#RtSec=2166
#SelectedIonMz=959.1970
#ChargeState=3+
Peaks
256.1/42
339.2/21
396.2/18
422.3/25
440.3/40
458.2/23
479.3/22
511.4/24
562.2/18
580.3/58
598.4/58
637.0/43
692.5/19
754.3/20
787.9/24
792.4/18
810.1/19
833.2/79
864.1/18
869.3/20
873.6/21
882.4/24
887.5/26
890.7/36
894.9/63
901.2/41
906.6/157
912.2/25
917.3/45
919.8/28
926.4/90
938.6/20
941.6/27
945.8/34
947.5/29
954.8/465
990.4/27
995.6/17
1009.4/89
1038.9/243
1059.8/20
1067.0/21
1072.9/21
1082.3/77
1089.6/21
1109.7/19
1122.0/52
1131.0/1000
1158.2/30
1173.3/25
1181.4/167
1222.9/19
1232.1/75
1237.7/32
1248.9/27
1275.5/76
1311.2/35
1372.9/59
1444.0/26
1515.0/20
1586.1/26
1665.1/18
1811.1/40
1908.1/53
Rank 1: SAPASTTPSPAPPGAAAAPASRPKPKPAVPK
Probability correct: 95%
Explained intensity: 59%; Protein match: Microtubule-associated protein (LOC110082539, A0ABM5GME4); Stretches of unproven order: S1-P3, S5-T6, P13-A15, P19-K26, P27-K31
Assignments: y5 (511.4); y13 (1372.9); y14 +A (1444.0); y15 +A (1515.0); y16 +A (1586.1); y19 +PGA (1811.1); y20 +P (1908.1); y20^2 (954.8); y21^2 +A (990.4); y22^2 +P (1038.9); y23^2 +S (1082.3); y24^2 +P (1131.0); y25^2 +T (1181.4); y27^2 +ST (1275.5); y28^2 +A (1311.2); b3 +SAP (256.1); y20-H2O^2 (945.8)

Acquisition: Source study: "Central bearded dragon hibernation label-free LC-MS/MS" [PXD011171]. Species: Pogona vitticeps. Tissue homogenized in RIPA buffer with protease inhibitors, trypsin digestion, nanoLC C18 60 min gradient, Orbitrap Fusion Lumos positive DDA, HCD with ion-trap MS2, label-free quantification, Mascot search. Enzyme: trypsin. The measurements were made on Orbitrap Fusion Lumos. Fragment tolerance: 0.5 m/z.